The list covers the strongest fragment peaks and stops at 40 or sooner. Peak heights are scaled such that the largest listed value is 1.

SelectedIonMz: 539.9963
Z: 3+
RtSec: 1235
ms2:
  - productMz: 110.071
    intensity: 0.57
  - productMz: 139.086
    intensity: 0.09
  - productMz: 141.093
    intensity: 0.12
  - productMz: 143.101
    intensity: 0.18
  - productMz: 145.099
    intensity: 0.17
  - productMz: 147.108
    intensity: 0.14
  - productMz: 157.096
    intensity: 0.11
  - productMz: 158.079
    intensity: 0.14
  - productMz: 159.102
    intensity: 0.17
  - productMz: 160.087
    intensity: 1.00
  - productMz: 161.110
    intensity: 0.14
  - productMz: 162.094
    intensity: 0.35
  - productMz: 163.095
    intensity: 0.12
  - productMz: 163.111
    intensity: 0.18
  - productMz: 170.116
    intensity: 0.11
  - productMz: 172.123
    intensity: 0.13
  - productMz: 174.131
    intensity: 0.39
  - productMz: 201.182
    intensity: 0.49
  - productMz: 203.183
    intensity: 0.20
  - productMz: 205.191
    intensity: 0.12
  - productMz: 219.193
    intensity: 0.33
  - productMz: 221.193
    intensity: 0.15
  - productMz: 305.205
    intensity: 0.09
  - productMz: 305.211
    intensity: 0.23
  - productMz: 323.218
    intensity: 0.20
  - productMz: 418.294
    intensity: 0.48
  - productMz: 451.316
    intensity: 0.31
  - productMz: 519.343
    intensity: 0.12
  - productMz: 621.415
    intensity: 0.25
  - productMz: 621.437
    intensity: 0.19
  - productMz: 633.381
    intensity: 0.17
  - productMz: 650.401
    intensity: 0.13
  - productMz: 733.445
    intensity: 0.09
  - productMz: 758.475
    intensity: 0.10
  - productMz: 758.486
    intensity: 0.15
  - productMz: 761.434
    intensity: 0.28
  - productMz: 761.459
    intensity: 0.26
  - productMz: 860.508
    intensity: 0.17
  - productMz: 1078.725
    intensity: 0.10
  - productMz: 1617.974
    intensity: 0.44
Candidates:
* (+304.21)-ITNQVHGLK(+304.21), probability 99%
Modified residues: an iTRAQ 8-plex tag on the N-terminus and an iTRAQ 8-plex tag on K9
Formula: C58[13C]14H124N20[15N]2O19
Calculated monoisotopic mass: 1616.9823 Da
Precursor error: -9.4 ppm
Explained intensity: 35%
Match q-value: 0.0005
Species: Mus musculus
Precursor neutral mass: 1616.967 Da
Stretches of unproven order: G7-L8
Fragment matches: 110.071 imm H | 305.211 tag ion | 418.294 b1 | 451.316 y1 | 519.343 b2 | 621.415 y3 | 633.381 b3 | 733.445 a4 | 758.486 y4 | 761.434 b4 | 860.508 b5 | 1617.974 precursor

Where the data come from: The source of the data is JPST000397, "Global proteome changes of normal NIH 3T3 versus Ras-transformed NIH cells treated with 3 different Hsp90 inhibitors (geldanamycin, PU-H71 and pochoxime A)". The biological source of the sample is Mus musculus. Conditions of this sample: material: cultured fibroblast cells; time: 24 h treatment; medium: DMEM with 10% fetal bovine serum; mixed in run: normal NIH-3T3 and Ras-transformed NIH-3T3 cells treated with vehicle (DMSO), geldanamycin, PU-H71 or pochoxime A. Protease: trypsin. Data acquired on TripleTOF 5600.